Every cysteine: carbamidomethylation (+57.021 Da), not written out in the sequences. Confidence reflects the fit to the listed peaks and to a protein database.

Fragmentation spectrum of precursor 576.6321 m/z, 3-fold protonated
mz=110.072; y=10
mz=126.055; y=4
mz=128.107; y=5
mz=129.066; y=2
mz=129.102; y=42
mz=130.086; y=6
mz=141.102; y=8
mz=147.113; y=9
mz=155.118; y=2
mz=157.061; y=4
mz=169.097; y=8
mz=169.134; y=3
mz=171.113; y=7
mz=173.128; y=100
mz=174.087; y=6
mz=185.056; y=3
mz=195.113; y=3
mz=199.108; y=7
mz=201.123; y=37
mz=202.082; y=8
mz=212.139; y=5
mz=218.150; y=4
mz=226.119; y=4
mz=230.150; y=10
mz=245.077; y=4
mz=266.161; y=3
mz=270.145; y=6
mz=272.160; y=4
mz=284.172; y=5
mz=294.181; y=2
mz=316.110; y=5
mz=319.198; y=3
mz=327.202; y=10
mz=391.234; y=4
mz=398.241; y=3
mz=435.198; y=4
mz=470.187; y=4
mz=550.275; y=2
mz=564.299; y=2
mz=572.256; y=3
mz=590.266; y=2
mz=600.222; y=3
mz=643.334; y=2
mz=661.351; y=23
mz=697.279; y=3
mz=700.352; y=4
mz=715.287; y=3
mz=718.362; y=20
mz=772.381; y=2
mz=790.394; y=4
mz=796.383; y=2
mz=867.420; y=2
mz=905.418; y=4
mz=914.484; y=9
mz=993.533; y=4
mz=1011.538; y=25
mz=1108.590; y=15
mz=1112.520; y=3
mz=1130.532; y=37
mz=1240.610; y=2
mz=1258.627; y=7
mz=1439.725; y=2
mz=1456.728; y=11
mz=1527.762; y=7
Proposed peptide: TVAPTKPQDEPGSTTAK, firm, 99%
PTMs: none | Share of listed intensity explained: 69% | Bonds covered: 11 of 16 | Precursor neutral mass: 1726.874 Da | Stretches of unproven order: T1-V2, P4-T5, P7-Q8, G12-T14
Explained peaks:
mz=110.072; y=10; id=n/a
mz=126.055; y=4; id=n/a
mz=128.107; y=5; id=n/a
mz=129.066; y=2; id=n/a
mz=129.102; y=42; id=y1-H2O+
mz=130.086; y=6; id=y1-NH3+
mz=141.102; y=8; id=int AP-CO
mz=147.113; y=9; id=y1+
mz=155.118; y=2; id=n/a
mz=157.061; y=4; id=n/a
mz=169.097; y=8; id=int AP
mz=169.134; y=3; id=n/a
mz=171.113; y=7; id=int VA
mz=173.128; y=100; id=a2+
mz=174.087; y=6; id=n/a
mz=185.056; y=3; id=n/a
mz=195.113; y=3; id=n/a
mz=199.108; y=7; id=int PT
mz=201.123; y=37; id=b2+
mz=202.082; y=8; id=n/a
mz=212.139; y=5; id=int TK-H2O
mz=218.150; y=4; id=y2+
mz=226.119; y=4; id=int PQ
mz=230.150; y=10; id=int TK
mz=245.077; y=4; id=int DE
mz=266.161; y=3; id=n/a
mz=270.145; y=6; id=int APT
mz=272.160; y=4; id=b3+
mz=284.172; y=5; id=n/a
mz=294.181; y=2; id=n/a
mz=316.110; y=5; id=n/a
mz=319.198; y=3; id=y3+
mz=327.202; y=10; id=int PTK
mz=391.234; y=4; id=n/a
mz=398.241; y=3; id=int APTK
mz=435.198; y=4; id=n/a
mz=470.187; y=4; id=int PQDE
mz=550.275; y=2; id=n/a
mz=564.299; y=2; id=y6+
mz=572.256; y=3; id=n/a
mz=590.266; y=2; id=n/a
mz=600.222; y=3; id=n/a
mz=643.334; y=2; id=y7-H2O+
mz=661.351; y=23; id=y7+
mz=697.279; y=3; id=n/a
mz=700.352; y=4; id=n/a
mz=715.287; y=3; id=n/a
mz=718.362; y=20; id=n/a
mz=772.381; y=2; id=y8-H2O+
mz=790.394; y=4; id=y8+
mz=796.383; y=2; id=n/a
mz=867.420; y=2; id=n/a
mz=905.418; y=4; id=y9+
mz=914.484; y=9; id=n/a
mz=993.533; y=4; id=n/a
mz=1011.538; y=25; id=n/a
mz=1108.590; y=15; id=n/a
mz=1112.520; y=3; id=y11-H2O+
mz=1130.532; y=37; id=y11+
mz=1240.610; y=2; id=y12-H2O+
mz=1258.627; y=7; id=y12+
mz=1439.725; y=2; id=n/a
mz=1456.728; y=11; id=y14+
mz=1527.762; y=7; id=y15+

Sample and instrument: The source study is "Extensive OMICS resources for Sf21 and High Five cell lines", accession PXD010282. Organisms in this study: Spodoptera frugiperda and Trichoplusia ni. Sample details: strain: Sf21; material: cells; extract: tryptic peptides, high pH reversed-phase prefractionated; method: MaxQuant Andromeda peak list, HCD FTMS. Protease for the digest: trypsin. Where isotope peaks gave a fragment's charge, it was converted to its singly charged m/z.